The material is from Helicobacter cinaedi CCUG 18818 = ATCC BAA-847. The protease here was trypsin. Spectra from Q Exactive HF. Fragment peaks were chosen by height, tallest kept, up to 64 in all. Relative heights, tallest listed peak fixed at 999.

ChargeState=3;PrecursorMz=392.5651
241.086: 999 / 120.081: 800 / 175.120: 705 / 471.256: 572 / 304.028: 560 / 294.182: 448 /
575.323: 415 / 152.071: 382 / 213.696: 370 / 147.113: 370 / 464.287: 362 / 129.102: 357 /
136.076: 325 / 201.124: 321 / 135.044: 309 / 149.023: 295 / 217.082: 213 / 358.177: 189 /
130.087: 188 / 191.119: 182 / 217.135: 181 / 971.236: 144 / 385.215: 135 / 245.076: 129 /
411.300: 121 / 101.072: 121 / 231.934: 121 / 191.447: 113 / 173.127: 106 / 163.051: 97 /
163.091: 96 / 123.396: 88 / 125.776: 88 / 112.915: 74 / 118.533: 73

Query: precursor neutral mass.
It is 1174.673 Da, since (m/z − 1.00728) × 3 gives that value.

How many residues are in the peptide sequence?
It contains 10 residues.

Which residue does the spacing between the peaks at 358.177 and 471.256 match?
Delta = 113.079; match: leucine or isoleucine (L/I) (residue mass 113.084).

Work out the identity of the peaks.
y1 147.113
y2 294.182
y4 464.287
b3 358.177
b4 471.256
b7(2+) 385.215
y1-18 129.102
y1-17 130.087
y5-17 575.323
immonium Q 101.072
immonium F 120.081

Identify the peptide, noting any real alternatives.
NKDLLQGLFK
Reliability: 99%
Lower-ranked matches: none close

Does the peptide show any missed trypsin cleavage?
Yes, 1; the enzyme did not cut after K2.

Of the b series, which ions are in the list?
b3, b4 and b7.

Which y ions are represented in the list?
y1, y2 and y4.